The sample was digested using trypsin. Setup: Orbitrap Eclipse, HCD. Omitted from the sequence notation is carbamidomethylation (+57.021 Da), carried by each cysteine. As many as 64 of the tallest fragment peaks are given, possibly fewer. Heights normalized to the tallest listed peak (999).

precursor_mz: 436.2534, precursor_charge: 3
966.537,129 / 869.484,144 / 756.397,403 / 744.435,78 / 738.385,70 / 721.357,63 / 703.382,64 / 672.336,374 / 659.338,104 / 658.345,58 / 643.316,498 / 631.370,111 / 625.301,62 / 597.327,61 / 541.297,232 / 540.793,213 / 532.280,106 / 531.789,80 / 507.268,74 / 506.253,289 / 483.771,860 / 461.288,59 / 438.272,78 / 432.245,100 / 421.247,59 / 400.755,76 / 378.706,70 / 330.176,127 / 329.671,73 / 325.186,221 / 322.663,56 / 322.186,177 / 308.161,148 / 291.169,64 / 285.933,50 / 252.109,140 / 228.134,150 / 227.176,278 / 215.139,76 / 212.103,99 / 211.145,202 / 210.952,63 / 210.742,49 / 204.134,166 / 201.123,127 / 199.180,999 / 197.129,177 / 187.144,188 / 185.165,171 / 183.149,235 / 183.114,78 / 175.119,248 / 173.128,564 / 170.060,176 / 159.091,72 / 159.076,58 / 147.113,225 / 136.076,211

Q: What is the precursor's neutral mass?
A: Evaluating 3 × (m/z − 1.00728) gives 1305.738 Da.

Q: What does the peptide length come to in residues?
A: 13 residues long.

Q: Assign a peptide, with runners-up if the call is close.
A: LLNPLLHGGTSGK
P(correct): 0.99

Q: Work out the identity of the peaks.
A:
- 147.113: y1
- 204.134: y2
- 291.169: y3
- 506.253: y6
- 643.316: y7
- 756.397: y8
- 378.706: y8^2
- 869.484: y9
- 966.537: y10
- 483.771: y10^2
- 540.793: y11^2
- 227.176: b2
- 438.272: b4
- 625.301: y7-H2O
- 738.385: y8-H2O
- 531.789: y11-H2O^2
- 532.280: y11-NH3^2
- 421.247: b4-NH3
- 199.180: a2
- 159.076: int. GT
- 183.149: int. PL-CO
- 211.145: int. PL
- 212.103: int. NP
- 228.134: int. LN
- 252.109: int. HGG
- 325.186: int. LNP
- 461.288: int. PLLH
- 541.297: y11^2 iso1

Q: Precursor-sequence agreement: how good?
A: Compared with the calculated m/z (436.2541), the error amounts to -1.6 ppm.

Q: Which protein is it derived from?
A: Ribonucleoprotein PTB-binding 1 (I79_005885, G3H6D0), residues 346 to 358 (other genes whose proteins hold it: 2).

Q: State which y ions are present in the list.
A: y1, y2, y3, y6, y7, y8, y9, y10 and y11.

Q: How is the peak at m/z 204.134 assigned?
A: The ion y2 accounts for m/z 204.134: the last 2 residues (GK), charge 1+.